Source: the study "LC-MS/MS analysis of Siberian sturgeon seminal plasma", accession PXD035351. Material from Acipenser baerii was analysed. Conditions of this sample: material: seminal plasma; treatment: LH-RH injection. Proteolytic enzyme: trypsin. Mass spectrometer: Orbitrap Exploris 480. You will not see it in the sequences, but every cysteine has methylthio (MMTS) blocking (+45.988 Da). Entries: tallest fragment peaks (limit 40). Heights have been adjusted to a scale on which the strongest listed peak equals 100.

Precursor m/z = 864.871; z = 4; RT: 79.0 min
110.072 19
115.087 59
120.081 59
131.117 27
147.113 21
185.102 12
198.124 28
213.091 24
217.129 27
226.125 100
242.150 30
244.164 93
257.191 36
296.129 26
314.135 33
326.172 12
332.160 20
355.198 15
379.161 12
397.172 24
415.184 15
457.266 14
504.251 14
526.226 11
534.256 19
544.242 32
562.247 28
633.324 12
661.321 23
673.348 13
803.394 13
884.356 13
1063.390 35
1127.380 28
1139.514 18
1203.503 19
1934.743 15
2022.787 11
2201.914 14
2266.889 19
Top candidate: IQPDTTFVPQPFSPDM(+15.99)FHLDPDM(+15.99)CDMEPK
Est. probability: 0.25
Neutral mass: 3455.455 Da
Identified fragments: 110.072 = imm H; 120.081 = imm F; 147.113 = y1; 242.150 = b2; 244.164 = y2; 314.135 = internal-PDT; 326.172 = internal-LDP; 332.160 = internal-PFS; 355.198 = y3-H2O; 415.184 = internal-PDTT; 504.251 = y4; 544.242 = internal-PFSPD; 562.247 = internal-PDTTF; 661.321 = internal-PDTTFV; 803.394 = b7; 1063.390 = y9-CH4SO; 1127.380 = y9; 1934.743 = y16-CH4SO